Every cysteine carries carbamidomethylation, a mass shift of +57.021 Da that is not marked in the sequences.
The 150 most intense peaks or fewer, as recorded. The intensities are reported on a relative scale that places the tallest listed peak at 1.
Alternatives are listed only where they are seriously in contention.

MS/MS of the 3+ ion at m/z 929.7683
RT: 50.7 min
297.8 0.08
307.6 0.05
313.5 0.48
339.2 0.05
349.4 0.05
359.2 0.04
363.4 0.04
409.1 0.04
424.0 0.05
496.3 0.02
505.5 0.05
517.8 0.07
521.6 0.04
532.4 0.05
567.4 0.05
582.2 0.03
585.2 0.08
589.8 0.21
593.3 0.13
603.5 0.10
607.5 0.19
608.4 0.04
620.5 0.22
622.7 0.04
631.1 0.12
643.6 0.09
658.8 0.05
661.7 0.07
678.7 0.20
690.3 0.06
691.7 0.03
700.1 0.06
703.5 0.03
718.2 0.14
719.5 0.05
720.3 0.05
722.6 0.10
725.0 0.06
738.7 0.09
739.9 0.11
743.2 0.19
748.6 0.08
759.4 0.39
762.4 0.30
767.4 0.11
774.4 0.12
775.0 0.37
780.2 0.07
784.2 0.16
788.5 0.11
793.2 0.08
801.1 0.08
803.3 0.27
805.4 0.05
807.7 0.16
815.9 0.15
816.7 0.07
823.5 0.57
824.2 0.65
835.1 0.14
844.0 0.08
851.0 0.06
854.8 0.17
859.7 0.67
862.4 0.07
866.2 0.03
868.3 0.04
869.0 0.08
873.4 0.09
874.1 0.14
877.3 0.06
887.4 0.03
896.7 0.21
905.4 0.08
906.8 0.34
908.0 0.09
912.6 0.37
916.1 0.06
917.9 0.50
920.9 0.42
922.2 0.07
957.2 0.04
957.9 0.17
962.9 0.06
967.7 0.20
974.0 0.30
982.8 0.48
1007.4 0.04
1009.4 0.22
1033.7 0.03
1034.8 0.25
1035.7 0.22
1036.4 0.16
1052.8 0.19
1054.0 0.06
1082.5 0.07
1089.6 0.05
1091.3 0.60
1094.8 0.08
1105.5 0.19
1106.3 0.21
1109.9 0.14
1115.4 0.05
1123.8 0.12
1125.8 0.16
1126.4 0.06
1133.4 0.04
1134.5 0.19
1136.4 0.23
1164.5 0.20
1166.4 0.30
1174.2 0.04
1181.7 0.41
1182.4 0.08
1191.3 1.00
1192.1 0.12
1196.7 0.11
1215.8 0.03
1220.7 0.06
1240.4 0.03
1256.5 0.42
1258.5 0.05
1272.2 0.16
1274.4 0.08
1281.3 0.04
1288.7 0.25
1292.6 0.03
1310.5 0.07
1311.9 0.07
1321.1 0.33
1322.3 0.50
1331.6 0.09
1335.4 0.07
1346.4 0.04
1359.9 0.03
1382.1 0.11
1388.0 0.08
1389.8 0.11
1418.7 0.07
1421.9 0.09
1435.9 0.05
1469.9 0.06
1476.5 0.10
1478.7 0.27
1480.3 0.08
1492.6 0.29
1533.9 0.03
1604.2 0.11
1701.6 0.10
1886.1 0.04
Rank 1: AELEPYRDMIMESVAQTSESLMEK (prob. 99%)
Mass error: +0.6 ppm | Explained intensity: 30% | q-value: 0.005 | Residues the ladder does not order: A1-Y6, R7-M9, I10-E12, S13-V14, Q16-T17, S18-E19
Peak labels: 607.5 y5, 608.4 y5 M+1, 703.5 b6, 739.9 b12(2+), 805.4 y7-18, 823.5 y7, 824.2 b14-18(2+), 859.7 b7 or b15-18(2+), 974.0 b17-18(2+), 982.8 b17(2+), 1052.8 y9, 1091.3 b19(2+), 1105.5 b9, 1123.8 y10, 1125.8 b20-18(2+), 1134.5 b20(2+), 1182.4 b21-18(2+), 1191.3 b21(2+), 1256.5 b22(2+), 1321.1 b23(2+), 1478.7 b12

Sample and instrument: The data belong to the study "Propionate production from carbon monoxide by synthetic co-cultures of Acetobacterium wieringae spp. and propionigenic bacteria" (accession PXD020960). The study's record names Acetobacterium wieringae and Anaerotignum neopropionicum DSM 3847. The sample: strain: Acetobacterium wieringae strain JM + Anaerotignum neopropionicum DSM 3847; material: cell pellet; treatment: carbon monoxide with 20 mM acetate; medium: basal medium with 1 mM formate, 0.1 g/L yeast extract, 20 mM acetate, CO/N2/CO2 (50:30:20) headspace; time: day 4; extract: SDS lysate, in-gel trypsin digest; fraction: gel slice 1. Digested with trypsin. The instrument was LTQ Orbitrap, and the fragmentation method was CID. Fragment tolerance: 0.5 m/z.